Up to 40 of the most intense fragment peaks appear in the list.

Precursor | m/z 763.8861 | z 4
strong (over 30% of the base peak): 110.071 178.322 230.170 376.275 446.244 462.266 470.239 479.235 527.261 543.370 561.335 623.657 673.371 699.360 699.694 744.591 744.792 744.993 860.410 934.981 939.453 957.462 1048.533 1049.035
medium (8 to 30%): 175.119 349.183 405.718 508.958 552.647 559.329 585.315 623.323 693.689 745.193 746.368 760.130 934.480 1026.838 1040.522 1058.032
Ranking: not identified
Observed mass: 3051.515 Da

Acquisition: The sample comes from Mus musculus. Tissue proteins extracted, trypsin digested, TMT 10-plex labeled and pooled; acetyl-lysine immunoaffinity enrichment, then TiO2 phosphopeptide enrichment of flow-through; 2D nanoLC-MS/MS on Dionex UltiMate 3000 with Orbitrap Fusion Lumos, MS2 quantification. Recorded for this sample: strain: C57BL/6J; material: quadriceps muscle; extract: TiO2 phosphopeptide enrichment (acetyl-lysine flow-through); sex: female; mixed groups: young, aged, aged + Corylin, pooled reference. Digest: trypsin. Instrument | Orbitrap Fusion Lumos.